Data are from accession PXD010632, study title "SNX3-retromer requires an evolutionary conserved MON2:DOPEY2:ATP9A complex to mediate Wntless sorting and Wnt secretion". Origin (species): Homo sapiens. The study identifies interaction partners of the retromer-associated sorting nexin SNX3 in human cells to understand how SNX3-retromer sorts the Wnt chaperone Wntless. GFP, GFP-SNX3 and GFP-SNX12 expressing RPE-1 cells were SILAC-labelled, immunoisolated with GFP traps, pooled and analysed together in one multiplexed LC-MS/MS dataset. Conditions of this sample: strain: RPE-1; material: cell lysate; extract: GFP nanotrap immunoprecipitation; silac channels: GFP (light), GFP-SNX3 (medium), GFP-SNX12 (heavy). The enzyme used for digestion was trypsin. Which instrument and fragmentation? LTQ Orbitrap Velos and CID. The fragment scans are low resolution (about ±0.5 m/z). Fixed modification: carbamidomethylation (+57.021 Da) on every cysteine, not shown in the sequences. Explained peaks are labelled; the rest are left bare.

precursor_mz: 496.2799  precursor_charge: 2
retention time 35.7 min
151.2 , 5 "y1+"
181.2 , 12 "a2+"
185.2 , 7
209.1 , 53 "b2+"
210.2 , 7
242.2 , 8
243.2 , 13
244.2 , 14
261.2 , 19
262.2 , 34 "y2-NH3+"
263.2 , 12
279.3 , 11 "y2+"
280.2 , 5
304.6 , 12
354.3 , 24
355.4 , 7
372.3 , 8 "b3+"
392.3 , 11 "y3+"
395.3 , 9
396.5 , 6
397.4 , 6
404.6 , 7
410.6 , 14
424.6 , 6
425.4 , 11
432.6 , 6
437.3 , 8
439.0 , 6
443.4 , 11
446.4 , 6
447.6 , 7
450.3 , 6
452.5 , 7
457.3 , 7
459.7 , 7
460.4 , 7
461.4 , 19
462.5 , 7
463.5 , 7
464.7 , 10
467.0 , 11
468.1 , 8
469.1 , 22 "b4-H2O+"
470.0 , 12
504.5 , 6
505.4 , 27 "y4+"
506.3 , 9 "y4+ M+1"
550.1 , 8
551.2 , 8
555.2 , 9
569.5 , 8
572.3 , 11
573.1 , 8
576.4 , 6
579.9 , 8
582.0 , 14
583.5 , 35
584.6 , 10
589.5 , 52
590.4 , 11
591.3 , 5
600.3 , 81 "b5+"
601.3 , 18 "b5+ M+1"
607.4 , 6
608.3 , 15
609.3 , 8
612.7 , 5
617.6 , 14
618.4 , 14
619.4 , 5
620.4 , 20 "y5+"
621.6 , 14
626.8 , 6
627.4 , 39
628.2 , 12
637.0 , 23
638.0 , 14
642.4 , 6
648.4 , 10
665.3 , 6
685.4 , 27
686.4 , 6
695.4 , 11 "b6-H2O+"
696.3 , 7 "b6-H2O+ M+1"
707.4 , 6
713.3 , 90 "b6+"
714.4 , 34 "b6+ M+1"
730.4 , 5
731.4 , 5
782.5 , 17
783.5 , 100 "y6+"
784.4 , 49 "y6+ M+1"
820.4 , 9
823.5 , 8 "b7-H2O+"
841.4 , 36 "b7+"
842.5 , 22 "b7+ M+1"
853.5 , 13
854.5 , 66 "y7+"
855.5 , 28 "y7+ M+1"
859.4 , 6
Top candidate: HAYDLIQK(+4)
Match probability: 0.99
PTMs: a SILAC label on K8; Chemical formula: C45H66[2H]4N12O13; Calculated mass: 990.5436 Da; Mass error: +1.6 ppm; Share of listed intensity explained: 48%; Bond coverage: 7 of 7; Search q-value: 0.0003; Protein's organism: Homo sapiens; Neutral mass: 990.545 Da